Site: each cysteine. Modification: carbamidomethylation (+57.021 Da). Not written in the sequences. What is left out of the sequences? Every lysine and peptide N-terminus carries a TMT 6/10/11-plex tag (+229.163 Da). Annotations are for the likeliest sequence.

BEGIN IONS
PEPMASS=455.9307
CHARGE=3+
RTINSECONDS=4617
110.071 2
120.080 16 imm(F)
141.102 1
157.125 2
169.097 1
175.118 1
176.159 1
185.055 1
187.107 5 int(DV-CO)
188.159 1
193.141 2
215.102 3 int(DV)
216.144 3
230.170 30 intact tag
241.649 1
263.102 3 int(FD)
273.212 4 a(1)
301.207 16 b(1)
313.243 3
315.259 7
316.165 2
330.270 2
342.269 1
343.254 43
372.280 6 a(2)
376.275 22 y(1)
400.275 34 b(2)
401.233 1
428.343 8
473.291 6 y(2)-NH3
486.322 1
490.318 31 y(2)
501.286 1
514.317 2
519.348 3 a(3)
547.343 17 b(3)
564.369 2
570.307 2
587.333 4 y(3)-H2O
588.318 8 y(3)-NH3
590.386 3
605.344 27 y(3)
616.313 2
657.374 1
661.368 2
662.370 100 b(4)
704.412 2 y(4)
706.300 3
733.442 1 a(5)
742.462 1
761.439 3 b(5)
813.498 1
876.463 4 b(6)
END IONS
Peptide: AVFDVDNK
Probability: 0.99
Could also be: -
PTMs: only the fixed ones | Chemical formula: C56[13C]8H102N12[15N]2O18 | Precursor error: -0.2 ppm | Cleavages seen: 7 of 7 | Protein's organism: Felis catus

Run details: Material from Felis catus was analysed. Sample details: material: kidney cortex. Proteolysis: trypsin. The mass spectrometer was Orbitrap Fusion Lumos.